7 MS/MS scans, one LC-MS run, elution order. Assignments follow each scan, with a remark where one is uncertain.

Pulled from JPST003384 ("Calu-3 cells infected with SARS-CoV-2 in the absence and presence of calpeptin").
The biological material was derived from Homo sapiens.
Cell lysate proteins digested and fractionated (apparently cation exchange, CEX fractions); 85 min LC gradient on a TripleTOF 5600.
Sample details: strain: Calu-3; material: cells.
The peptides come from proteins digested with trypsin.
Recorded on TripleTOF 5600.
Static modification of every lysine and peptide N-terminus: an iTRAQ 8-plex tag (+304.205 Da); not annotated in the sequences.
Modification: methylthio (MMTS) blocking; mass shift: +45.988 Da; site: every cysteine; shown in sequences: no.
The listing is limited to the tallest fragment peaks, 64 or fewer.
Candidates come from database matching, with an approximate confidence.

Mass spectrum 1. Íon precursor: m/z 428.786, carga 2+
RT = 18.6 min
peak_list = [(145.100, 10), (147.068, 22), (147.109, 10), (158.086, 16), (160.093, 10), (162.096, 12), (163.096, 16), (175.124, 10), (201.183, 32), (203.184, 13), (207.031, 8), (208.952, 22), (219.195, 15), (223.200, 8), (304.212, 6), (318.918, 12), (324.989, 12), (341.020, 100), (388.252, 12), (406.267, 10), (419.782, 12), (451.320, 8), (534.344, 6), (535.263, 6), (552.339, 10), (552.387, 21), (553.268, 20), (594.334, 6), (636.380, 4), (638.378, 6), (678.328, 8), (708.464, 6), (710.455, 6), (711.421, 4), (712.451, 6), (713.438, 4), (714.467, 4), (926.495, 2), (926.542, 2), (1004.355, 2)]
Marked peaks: -
Ranked matches: no peptide assigned

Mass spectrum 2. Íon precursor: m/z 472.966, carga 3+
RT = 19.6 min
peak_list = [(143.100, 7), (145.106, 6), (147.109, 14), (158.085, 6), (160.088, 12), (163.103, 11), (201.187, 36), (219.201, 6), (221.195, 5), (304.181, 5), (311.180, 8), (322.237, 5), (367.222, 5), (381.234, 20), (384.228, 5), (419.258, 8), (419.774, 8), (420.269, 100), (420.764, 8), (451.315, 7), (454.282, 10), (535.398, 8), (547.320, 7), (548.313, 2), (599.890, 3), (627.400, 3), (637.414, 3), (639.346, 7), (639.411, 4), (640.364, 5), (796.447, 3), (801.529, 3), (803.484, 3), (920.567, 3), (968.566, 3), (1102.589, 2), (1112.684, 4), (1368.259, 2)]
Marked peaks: -
Ranked matches: unidentified

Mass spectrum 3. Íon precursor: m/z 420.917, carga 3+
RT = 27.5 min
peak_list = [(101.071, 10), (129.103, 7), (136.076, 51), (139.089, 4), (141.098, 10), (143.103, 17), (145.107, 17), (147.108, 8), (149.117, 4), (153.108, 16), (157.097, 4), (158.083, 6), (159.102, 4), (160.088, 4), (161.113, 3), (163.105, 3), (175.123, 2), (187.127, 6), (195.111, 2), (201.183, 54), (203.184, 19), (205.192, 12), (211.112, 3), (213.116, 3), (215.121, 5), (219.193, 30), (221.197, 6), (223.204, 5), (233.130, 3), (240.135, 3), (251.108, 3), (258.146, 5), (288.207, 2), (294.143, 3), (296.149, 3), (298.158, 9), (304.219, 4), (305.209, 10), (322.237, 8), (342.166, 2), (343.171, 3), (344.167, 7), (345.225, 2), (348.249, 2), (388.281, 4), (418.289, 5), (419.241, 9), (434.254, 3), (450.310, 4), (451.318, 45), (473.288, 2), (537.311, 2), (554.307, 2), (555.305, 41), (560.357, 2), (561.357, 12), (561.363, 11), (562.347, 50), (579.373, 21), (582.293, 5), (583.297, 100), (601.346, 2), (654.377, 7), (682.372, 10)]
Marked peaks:
- 101.07: immonium Q
- 175.12: y1
- 288.21: y2
- 345.23: y3
- 418.29: b1
- 473.29: y4
- 601.35: y6
Ranked matches:
  IQNGAQGIR 90%

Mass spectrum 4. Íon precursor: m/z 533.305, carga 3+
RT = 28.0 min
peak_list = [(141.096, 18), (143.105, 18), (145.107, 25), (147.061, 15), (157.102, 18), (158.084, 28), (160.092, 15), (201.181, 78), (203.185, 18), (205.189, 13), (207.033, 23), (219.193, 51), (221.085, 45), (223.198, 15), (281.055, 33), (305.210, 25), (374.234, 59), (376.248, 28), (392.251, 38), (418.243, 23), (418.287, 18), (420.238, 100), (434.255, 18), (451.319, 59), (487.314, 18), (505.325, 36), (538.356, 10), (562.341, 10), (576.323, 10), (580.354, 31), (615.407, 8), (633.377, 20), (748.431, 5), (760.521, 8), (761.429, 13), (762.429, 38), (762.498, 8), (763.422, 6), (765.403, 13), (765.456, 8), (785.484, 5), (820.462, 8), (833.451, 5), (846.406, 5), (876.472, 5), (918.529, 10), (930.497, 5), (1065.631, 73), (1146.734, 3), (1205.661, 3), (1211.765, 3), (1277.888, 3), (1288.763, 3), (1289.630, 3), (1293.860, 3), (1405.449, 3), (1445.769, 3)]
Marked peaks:
- 305.21: tag ion
- 392.25: b1
- 451.32: y1
- 487.31: b2-H2O
- 505.33: b2
- 562.34: y2-H2O
- 580.35: y2
- 633.38: b3
- 762.43: b4
- 833.45: b5
- 930.50: b6-NH3
Ranked matches:
  SLQEANAEK 99%

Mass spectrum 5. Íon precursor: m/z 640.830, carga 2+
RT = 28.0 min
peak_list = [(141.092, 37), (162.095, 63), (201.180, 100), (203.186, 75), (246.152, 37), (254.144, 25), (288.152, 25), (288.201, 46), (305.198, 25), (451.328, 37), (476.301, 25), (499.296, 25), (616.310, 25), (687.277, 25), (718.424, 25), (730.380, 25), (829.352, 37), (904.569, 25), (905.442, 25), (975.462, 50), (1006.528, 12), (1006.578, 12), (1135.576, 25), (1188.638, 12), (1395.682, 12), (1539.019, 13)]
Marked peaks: -
Ranked matches: unknown

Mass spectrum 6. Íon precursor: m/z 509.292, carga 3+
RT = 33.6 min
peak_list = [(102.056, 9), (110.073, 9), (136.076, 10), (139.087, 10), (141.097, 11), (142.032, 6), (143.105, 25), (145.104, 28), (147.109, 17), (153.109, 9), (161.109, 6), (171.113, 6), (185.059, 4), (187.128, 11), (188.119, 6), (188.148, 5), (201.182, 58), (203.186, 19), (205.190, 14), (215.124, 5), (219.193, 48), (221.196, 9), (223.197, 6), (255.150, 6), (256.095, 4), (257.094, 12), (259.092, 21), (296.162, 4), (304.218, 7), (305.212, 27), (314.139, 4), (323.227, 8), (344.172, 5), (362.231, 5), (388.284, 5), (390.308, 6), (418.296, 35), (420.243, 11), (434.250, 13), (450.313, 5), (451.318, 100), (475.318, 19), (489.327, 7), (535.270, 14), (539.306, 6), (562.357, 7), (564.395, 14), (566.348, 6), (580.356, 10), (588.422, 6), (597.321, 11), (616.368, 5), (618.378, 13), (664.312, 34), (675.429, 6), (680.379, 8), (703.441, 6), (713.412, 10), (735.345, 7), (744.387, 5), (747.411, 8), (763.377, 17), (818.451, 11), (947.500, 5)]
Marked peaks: -
Ranked matches: unknown

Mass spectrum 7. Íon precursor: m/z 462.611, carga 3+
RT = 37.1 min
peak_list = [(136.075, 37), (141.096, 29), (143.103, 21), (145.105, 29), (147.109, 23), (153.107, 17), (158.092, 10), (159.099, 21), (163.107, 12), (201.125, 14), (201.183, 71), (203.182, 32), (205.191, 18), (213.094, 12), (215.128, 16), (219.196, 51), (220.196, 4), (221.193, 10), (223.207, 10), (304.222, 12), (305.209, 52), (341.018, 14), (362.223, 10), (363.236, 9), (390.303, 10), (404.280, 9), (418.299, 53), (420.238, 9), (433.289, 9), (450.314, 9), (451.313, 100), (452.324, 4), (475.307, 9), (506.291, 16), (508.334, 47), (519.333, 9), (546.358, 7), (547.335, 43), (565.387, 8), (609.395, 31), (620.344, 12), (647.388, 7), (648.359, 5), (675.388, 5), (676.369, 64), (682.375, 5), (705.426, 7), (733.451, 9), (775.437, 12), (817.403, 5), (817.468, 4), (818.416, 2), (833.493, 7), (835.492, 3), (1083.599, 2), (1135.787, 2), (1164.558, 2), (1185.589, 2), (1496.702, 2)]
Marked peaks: -
Ranked matches: no peptide assigned